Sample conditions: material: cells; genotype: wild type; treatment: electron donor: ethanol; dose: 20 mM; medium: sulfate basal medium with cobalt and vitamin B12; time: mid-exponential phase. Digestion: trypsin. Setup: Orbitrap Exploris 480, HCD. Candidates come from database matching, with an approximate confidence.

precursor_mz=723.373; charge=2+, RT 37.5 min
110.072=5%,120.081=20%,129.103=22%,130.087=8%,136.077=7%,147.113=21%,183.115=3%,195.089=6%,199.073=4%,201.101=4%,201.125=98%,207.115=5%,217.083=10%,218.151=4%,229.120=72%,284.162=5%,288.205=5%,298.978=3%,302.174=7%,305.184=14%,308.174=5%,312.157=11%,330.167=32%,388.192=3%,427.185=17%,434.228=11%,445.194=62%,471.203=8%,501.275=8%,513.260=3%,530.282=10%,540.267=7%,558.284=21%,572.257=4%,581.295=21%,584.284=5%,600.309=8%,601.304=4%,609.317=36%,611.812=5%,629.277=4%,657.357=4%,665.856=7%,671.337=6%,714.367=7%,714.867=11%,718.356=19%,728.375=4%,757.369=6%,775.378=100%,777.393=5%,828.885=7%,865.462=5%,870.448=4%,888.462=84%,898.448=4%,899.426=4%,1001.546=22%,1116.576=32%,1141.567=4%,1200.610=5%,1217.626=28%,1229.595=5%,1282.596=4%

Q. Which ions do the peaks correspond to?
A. 147.113 y1 +K, 218.151 y2 +A, 305.184 y3 +S, 434.228 y4 +E, 581.295 y5 +F, 718.356 y6 +H, 775.378 y7 +G, 388.192 y7(2+), 888.462 y8 +L, 1001.546 y9 +I, 501.275 y9(2+), 1116.576 y10 +D, 1217.626 y11 +T, 609.317 y11(2+), 665.856 y12(2+) +L, 229.120 b2 +DL, 330.167 b3 +T, 445.194 b4 +D, 558.284 b5 +I, 1141.567 b10, 129.103 y1-H2O, 130.087 y1-NH3, 757.369 y7-H2O, 870.448 y8-H2O, 600.309 y11-H2O(2+), 312.157 b3-H2O, 427.185 b4-H2O, 540.267 b5-H2O, 201.125 a2, 302.174 a3, 530.282 a5, 714.367 parent-H2O(2+), 195.089 GH internal, 199.073 TD-H2O internal, 217.083 TD internal, 308.174 LGH internal, 471.203 GHFE internal, 110.072 imm. H, 120.081 imm. F, 714.867 parent-H2O(2+)+i

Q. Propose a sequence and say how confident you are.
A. DLTDILGHFESAK
Chance of being right: 0.99

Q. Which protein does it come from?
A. Beta sliding clamp (C3Y92_00010, A0A4P6HEX7, Solidesulfovibrio carbinolicus), residues 342 to 354.

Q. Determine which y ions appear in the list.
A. y1, y2, y3, y4, y5, y6, y7, y8, y9, y10, y11 and y12.

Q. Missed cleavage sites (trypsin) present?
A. Zero.